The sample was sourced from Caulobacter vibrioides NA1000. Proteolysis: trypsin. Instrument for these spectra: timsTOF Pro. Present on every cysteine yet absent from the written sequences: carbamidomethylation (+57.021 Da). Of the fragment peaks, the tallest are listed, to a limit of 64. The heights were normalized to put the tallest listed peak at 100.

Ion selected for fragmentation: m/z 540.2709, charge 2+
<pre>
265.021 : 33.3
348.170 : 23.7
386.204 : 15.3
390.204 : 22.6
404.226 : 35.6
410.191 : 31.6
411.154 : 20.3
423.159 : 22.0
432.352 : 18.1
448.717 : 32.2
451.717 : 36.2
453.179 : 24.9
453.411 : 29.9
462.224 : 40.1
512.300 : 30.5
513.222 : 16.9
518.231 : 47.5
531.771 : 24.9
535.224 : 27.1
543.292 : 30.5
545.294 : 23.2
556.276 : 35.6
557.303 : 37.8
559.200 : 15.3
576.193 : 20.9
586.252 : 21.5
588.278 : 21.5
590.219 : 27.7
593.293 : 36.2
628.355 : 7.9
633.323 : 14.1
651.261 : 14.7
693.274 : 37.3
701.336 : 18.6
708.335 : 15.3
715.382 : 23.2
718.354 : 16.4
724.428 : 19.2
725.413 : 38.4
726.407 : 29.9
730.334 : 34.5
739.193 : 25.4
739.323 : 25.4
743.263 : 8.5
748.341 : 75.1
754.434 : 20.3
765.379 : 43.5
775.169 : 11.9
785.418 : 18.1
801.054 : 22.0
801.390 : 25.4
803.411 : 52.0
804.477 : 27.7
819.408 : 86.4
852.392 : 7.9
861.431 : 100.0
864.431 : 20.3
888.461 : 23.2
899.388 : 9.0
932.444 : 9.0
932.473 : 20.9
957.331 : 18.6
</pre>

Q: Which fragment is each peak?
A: 633.323 (y5), 701.336 (b6-NH3), 718.354 (b6), 730.334 (y6-H2O), 748.341 (y6), 801.390 (b7-H2O), 819.408 (b7), 861.431 (y7), 932.473 (b8)

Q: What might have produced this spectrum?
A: FALDRDTLE
Estimated confidence: confident, 99%

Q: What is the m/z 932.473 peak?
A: m/z 932.473 corresponds to b8, i.e. the first 8 residues (FALDRDTL), charge 1+.

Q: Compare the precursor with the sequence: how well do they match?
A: Expected m/z 540.2720; deviation -2.1 ppm.

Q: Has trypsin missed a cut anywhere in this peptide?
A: Count: 1. Location: after R5.